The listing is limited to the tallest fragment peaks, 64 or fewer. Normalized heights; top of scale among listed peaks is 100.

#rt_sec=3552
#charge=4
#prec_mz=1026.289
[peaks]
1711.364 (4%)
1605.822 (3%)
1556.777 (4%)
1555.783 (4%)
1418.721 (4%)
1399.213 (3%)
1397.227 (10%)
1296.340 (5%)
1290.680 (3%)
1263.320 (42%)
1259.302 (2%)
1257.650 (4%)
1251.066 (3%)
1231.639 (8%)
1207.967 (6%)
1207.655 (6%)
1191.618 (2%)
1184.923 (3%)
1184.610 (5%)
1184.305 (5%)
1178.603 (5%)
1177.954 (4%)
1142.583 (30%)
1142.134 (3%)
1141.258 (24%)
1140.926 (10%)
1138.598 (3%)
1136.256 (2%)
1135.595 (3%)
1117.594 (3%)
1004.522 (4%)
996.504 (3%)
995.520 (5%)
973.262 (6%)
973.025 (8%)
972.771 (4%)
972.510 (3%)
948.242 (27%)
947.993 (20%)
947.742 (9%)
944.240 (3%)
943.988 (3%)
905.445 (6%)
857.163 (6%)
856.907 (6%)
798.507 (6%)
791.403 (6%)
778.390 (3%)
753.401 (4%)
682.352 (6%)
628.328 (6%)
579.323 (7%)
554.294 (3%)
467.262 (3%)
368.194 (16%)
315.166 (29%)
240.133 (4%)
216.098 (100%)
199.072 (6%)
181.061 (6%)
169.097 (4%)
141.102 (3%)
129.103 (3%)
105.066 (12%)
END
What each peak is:
216.098 b2
1263.320 y37^3
315.166 b3
948.242 y37^4 13C2
1141.258 y33^3 13C
947.993 y37^4 13C
368.194 PAAQ internal
1397.227 y27^2
1140.926 y33^3
947.742 y37^4
579.323 y5
905.445 y8
199.072 b2-17
791.403 y7
628.328 PTAETK internal
682.352 b7
1296.340 y38^3
1004.522 y9
1556.777 y14 13C
169.097 PA internal
240.133 PAA internal
1555.783 y14
1418.721 y13
972.510 y38^4
1117.594 y10
778.390 y14^2
141.102 PA-28 internal
554.294 b6
1191.618 y22^2
First choice: SQVPAAQPTAETKPATAAVPTSQSVKHETALVNPDSFGIR (0.90)
Mods: none
Molecular formula: C178H289N51O60
Bonds covered: 13 of 39
Protein: Zinc fingers and homeoboxes protein 1 (ZHX1, Q9UKY1)
Protein positions: 429-468
Taxon: Homo sapiens

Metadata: Sample: Homo sapiens. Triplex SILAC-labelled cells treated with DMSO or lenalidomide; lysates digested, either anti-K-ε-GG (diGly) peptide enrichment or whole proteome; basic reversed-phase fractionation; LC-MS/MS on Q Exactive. Recorded for this sample: extract: whole proteome; method: triplex SILAC (light/medium/heavy), basic reversed-phase fractionation, Q Exactive; silac mix: light DMSO, medium lenalidomide 1 uM, heavy lenalidomide 10 uM; fraction: 09. Proteins were proteolysed with trypsin. The experiment used HCD for fragmentation.